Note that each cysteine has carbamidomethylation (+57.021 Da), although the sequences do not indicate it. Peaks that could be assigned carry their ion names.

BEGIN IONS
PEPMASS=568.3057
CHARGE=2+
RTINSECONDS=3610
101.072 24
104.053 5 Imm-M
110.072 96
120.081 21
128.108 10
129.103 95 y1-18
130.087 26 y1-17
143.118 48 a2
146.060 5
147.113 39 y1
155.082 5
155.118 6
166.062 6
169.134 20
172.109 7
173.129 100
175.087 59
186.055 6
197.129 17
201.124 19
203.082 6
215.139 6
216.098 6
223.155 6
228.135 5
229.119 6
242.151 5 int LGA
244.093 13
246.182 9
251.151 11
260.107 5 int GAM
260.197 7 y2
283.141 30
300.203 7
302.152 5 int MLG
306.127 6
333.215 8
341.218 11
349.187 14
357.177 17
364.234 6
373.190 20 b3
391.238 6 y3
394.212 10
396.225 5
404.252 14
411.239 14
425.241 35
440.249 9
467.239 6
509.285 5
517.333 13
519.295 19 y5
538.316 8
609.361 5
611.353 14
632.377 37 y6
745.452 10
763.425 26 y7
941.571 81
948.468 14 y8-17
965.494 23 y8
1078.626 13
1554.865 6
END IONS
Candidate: AVW[+15.9949]MLGAMLK - fair; or AVWM[+15.9949]LGAMLK - speculative
The doubt is over which residue is modified.
Protein: Antigen TyF1 (FUT82_14230, A0A0B7GSH7)
Protein positions: 136-145
Likely co-fragmented peptide: TVKPGQLNEILHPVIDIASVK (4+, m/z 568.58): b2 (201.124); y2 (246.182); y3 (333.215); y4 (404.252); y5 (517.333); b6 (611.353); y9 (941.571); y10 (1078.626)

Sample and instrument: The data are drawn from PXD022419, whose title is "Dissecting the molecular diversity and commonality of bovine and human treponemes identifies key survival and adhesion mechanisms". Experimental condition: material: cell pellet. The digesting enzyme was trypsin. Data were collected on Q Exactive.